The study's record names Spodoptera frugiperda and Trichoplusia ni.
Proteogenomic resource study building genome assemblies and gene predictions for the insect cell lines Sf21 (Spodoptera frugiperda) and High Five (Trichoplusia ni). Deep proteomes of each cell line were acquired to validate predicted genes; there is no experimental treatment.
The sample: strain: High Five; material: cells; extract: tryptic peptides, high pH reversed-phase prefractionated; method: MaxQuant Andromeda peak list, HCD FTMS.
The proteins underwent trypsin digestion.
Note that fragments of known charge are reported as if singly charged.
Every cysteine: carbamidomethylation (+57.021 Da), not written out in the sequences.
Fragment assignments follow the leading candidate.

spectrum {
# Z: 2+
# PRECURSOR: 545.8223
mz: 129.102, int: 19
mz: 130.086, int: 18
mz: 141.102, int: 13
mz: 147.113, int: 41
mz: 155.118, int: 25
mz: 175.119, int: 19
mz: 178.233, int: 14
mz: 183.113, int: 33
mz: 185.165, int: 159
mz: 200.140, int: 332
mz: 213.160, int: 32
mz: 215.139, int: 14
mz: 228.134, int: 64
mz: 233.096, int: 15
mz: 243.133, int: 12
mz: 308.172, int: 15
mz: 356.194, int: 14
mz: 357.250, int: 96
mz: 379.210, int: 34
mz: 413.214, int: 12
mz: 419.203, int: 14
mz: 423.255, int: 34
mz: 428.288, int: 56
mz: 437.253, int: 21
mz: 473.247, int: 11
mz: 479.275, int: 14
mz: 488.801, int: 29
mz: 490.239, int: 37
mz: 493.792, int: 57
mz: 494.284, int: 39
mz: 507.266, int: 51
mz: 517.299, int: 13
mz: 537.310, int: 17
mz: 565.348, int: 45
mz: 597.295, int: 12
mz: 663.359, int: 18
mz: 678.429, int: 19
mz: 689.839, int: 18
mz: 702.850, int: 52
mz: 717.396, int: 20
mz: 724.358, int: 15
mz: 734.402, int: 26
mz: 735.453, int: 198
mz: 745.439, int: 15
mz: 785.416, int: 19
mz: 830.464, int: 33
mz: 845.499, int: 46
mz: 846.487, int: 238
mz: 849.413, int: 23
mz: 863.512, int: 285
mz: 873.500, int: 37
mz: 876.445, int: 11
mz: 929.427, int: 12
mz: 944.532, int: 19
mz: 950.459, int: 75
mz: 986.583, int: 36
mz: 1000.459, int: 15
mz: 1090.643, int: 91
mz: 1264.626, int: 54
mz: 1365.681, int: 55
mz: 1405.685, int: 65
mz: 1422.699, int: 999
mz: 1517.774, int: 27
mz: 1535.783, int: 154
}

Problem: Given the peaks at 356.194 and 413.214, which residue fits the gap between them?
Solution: The observed gap, 57.020, agrees with the residue mass of glycine (G), 57.021.

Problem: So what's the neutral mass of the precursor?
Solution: 1089.630 Da, calculated as (m/z − 1.00728) × 2.

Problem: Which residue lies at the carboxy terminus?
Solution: Lysine, i.e. K.

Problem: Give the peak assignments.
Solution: 147.113 y1 +K | 357.250 y3 +PL | 428.288 y4 +A | 565.348 y5 +H | 678.429 y6 +L | 735.453 y7 +G | 863.512 y8 +Q | 488.801 y9^2+ +I | 228.134 b2 +NI | 356.194 b3 +Q | 413.214 b4 +G | 663.359 b6 +LH | 734.402 b7 +A | 944.532 b9 +PL | 129.102 y1-18 | 130.086 y1-17 | 846.487 y8-17 | 200.140 a2 | 537.310 precursor-17^2+ | 1090.643 precursor | 308.172 internal-GLH | 379.210 internal-GLHA

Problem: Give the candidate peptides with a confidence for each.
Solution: NIQGLHAPLK (confident)